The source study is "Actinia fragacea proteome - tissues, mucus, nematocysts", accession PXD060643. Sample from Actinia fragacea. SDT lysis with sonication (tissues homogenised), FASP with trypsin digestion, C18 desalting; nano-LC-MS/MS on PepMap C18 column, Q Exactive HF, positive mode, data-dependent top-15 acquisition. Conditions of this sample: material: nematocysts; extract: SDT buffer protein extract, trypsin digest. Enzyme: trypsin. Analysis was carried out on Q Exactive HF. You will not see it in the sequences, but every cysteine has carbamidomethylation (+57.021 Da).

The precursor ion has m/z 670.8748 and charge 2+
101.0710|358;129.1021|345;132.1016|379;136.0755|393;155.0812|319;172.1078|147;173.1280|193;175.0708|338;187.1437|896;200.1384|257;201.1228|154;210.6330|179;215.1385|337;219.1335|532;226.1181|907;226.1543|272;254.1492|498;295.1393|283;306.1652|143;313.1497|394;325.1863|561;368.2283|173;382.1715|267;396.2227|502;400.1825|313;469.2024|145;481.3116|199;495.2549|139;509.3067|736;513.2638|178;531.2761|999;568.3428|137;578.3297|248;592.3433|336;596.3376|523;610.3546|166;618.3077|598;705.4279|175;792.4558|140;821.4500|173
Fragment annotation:
  531.2761 y5+
  187.1437 a2+
  509.3067 int(PGVAAL)
  618.3077 y6+
  325.1863 int(PGVA)
  219.1335 y2+
  396.2227 int(PGVAA)
  254.1492 int(PGV)
  313.1497 int(SPQ)
  132.1016 y1+
  101.0710 imm. Q
  215.1385 b2+
  592.3433 b7-H2O+
  400.1825 int(SPQS)
  295.1393 int(SPQ-H2O)
  513.2638 y5-H2O+
  705.4279 b8-H2O+
  610.3546 b7+
  201.1228 y2-H2O+
  306.1652 y3+
  792.4558 b9-H2O+
Sequence: TLPGVAALSPQSSI
Match confidence: 99%
Modified residues: none
Theoretical neutral mass: 1339.7347 Da
Share of listed intensity explained: 62%
Residues whose order the peaks leave open: T1-L2, P3-A7, P10-Q11